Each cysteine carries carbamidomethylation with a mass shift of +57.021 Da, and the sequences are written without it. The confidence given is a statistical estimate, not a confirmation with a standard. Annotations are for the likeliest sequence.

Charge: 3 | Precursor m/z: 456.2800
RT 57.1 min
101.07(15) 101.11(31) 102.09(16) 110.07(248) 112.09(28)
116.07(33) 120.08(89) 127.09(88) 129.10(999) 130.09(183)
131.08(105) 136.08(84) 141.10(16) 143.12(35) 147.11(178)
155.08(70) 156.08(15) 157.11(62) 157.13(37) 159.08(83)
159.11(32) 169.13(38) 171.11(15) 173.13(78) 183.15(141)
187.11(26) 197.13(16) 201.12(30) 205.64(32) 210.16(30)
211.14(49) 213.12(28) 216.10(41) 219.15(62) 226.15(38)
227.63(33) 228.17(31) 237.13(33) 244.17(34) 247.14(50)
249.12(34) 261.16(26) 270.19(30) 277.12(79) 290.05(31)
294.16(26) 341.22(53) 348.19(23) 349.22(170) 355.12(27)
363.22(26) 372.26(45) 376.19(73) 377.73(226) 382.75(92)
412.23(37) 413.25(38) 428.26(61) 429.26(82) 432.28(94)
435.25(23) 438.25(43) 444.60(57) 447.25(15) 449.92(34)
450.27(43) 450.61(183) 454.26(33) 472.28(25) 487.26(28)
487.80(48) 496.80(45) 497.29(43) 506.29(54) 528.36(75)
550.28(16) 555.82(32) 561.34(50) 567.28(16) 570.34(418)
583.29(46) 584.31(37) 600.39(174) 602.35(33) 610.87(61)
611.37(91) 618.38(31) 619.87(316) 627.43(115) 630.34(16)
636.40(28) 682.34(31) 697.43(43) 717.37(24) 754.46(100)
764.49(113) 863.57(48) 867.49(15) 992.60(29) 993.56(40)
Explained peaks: 147.11 (y1), 372.26 (y3), 528.36 (y4), 627.43 (y5), 764.49 (y6), 382.75 (y6^2), 863.57 (y7), 432.28 (y7^2), 992.60 (y8), 496.80 (y8^2), 570.34 (y9^2), 619.87 (y10^2), 228.17 (b2), 610.87 (b10^2), 129.10 (y1-H2O), 130.09 (y1-NH3), 487.80 (y8-H2O^2), 561.34 (y9-H2O^2), 210.16 (b2-H2O), 211.14 (b2-NH3), 487.26 (b4-NH3), 602.35 (b10-NH3^2), 101.11 (a1), 450.61 (precursor-NH3^3), 376.19 (int(VFE)), 110.07 (immonium H), 112.09 (immonium R-NH3), 120.08 (immonium F), 611.37 (b10^2 M+1)
Interpretation: KVFEVHVRPKK
Reliability: very likely
Elemental formula: C64H107N19O14
Precursor mass error: -4.6 ppm
Matched intensity: 53%
Cleavages seen: 9 of 10
Protein: Intercellular adhesion molecule 2 (ICAM2, P13598)
Observed mass: 1365.818 Da
Order taken from the database: P9-K10

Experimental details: Species of origin: Homo sapiens. Conditions of this sample: material: glioblastoma cell line cells. The fragments were produced by HCD.